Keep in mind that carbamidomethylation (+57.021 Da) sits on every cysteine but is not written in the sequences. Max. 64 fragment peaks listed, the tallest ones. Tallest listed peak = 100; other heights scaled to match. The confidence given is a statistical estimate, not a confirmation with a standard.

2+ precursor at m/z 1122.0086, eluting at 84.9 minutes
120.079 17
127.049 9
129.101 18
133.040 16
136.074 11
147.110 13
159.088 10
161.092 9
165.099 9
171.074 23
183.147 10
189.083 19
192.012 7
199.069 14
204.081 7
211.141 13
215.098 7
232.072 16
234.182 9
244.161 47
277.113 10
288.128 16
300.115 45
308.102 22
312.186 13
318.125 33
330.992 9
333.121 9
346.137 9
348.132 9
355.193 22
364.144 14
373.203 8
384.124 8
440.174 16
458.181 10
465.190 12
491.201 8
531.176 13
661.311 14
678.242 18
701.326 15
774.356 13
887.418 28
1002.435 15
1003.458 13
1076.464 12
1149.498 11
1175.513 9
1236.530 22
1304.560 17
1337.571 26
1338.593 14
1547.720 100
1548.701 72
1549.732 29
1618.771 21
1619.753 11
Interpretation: TSEFCAPLTSFDWNDVEPK (90%)
PTMs: only the fixed ones
Theoretical neutral mass: 2241.9889 Da
Share of listed intensity explained: 70%
Neutral mass: 2242.003 Da
Residues the ladder does not order: T1-S2, P7-L8, N14-V16
Ions assigned:
120.079	immonium F
129.101	y_1-H2O
133.040	immonium C(cam)
147.110	y_1
159.088	immonium W
161.092	a_2
171.074	b_2-H2O
183.147	int. PL-CO
189.083	b_2
211.141	int. PL
215.098	int. DV
232.072	int. CA
244.161	y_2
277.113	int. EF
300.115	b_3-H2O
308.102	int. FC
312.186	int. PLT
318.125	b_3
346.137	int. SEF-H2O
355.193	y_3-H2O
364.144	int. SEF
373.203	y_3
458.181	int. NDVE
465.190	b_4
531.176	int. DWND
661.311	int. PLTSFD
678.242	b_6-H2O
701.326	y_6
774.356	y_13++
887.418	y_7
1002.435	y_8
1076.464	b_10-H2O
1149.498	y_9
1236.530	y_10
1337.571	y_11
1547.720	y_13
1618.771	y_14

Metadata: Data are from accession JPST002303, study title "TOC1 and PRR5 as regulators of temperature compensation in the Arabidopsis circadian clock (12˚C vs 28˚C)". Derived from Arabidopsis thaliana. The protease here was trypsin. Measured on Orbitrap Exploris 480 (HCD).